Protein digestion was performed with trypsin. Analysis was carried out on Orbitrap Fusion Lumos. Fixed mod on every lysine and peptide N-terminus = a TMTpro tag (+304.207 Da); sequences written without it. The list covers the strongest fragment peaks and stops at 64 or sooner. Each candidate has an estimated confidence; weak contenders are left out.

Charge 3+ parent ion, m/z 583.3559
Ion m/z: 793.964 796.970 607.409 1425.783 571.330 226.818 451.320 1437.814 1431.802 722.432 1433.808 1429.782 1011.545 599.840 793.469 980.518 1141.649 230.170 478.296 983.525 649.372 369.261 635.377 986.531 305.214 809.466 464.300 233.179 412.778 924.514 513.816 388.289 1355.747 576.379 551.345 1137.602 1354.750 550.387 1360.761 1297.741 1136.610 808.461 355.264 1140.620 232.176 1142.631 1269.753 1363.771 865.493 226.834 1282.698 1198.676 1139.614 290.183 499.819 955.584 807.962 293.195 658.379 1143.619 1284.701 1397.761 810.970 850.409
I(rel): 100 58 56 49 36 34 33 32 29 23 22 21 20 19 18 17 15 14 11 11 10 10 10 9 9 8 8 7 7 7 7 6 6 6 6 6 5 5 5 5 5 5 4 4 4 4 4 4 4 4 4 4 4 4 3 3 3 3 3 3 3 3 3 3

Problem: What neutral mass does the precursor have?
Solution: A neutral mass of 1747.046 Da follows from (m/z − 1.00728) × 3.

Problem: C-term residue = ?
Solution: That is lysine (K).

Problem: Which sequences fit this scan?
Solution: KSMADGVK (0.99)

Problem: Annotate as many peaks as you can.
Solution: y3 (607.409); b5^2+ (571.330); y1 (451.320); y4 (722.432); y7 (1011.545); b6^2+ (599.840); y5 (793.469); b5 (1141.649); b3^2+ (478.296); b7^2+ (649.372); b1^2+ (369.261); tag ion (305.214); b2^2+ (412.778); y6 (924.514); b4^2+ (513.816); y2 (550.387); b7 (1297.741); a7 (1269.753); b6 (1198.676); b3 (955.584)

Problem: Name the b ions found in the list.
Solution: b1, b2, b3, b4, b5, b6 and b7.

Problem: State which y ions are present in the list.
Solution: y1, y2, y3, y4, y5, y6 and y7.